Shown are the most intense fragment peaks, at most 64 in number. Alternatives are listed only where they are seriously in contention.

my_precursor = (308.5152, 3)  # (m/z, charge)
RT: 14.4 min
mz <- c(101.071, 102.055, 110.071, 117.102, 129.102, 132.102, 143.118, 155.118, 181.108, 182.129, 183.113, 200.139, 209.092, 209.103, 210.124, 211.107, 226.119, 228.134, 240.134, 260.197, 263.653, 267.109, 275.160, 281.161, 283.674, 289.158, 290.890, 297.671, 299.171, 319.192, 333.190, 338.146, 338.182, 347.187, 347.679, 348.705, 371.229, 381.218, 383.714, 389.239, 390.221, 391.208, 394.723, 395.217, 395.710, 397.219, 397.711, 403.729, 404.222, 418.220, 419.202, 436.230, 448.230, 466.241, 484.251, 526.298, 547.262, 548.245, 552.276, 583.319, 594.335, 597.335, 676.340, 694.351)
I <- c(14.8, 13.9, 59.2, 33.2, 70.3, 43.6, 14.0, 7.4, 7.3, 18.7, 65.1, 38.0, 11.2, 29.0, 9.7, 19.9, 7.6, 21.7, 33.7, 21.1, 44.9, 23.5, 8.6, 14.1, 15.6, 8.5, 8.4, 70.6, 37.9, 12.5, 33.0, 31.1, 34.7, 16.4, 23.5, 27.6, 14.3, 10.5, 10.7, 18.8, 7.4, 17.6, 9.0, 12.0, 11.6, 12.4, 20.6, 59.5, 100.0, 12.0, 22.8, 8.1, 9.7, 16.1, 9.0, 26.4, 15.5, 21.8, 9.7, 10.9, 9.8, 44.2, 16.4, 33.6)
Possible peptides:
#1 VQVAHEKL, 0.99
PTMs: none; Theoretical neutral mass: 922.5236 Da; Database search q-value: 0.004; Protein: Zinc finger protein 292 (ZNF292, O60281); Position in protein: 133-140; Protein's organism: Homo sapiens; Precursor neutral mass: 922.524 Da
Fragment matches:
- 101.071: Imm-Q
- 102.055: Imm-E
- 110.071: Imm-H
- 132.102: y1
- 200.139: a2
- 210.124: b2-18
- 211.107: b2-17
- 228.134: b2
- 260.197: y2
- 263.653: y4^2
- 299.171: y5^2
- 338.146: internal-AHE
- 348.705: y6^2
- 371.229: y3-18
- 389.239: y3
- 403.729: y7-18^2
- 404.222: y7-17^2
- 436.230: internal-QVAH
- 466.241: internal-AHEK
- 526.298: y4
- 597.335: y5

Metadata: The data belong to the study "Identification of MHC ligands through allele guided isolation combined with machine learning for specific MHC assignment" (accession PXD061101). The biological material was derived from Homo sapiens. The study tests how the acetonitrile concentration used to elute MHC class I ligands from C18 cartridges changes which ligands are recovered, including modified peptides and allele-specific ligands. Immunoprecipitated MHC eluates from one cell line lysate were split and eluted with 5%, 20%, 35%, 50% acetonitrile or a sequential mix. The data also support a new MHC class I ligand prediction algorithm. Sample conditions: strain: LP-1; material: cell line MHC class I immunopeptides; extract: 50% acetonitrile C18 elution. Protease digestion: not performed. Instrument used: Q Exactive. Fragmentation used: HCD.